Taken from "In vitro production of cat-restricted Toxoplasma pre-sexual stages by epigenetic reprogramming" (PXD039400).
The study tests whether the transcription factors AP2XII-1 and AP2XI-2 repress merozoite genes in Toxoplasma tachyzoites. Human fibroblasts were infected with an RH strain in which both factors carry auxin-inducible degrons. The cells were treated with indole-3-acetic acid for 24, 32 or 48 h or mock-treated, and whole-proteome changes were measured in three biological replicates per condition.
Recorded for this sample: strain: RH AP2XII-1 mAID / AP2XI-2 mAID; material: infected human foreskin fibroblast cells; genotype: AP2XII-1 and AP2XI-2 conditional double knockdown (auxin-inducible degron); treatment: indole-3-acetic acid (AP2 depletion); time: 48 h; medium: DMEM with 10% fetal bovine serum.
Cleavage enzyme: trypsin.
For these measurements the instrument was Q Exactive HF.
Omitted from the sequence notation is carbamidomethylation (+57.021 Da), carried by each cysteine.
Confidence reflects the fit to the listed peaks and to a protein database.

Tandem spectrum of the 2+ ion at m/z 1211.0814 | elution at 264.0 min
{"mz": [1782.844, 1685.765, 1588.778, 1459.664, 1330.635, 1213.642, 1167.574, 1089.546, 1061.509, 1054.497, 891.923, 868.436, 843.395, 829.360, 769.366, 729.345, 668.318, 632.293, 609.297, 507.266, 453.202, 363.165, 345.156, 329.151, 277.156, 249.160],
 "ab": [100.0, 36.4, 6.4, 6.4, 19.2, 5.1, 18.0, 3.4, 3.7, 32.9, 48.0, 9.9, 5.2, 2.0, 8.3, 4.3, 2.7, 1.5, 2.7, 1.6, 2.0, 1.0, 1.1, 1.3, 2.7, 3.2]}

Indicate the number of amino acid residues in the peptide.
A total of 20 residues.

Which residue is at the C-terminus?
The residue is arginine (R).

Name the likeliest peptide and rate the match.
YIFTNPPEEYLGEVTSFCVR 99%

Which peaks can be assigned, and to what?
y15 1782.844 | y15++ 891.923 | y14 1685.765 | y9 1054.497 | y11 1330.635 | y10 1167.574 | y7 868.436 | y6 769.366 | y12 1459.664 | y14++ 843.395 | internal PPEEYL 729.345 | a2 249.160 | b2 277.156 | y5 668.318 | b4-H2O 507.266 | internal PEEYL 632.293 | internal FTN-H2O 345.156 | internal FTN 363.165

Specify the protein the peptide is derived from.
Family A protein (TGRH88_065450, A0A7J6JXA5, Toxoplasma gondii), residues 148 to 167 (not unique: other genes encoding it, 1).

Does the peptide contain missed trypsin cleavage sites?
It has none.

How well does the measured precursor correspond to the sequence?
Expected m/z 1211.0752; deviation +5.1 ppm.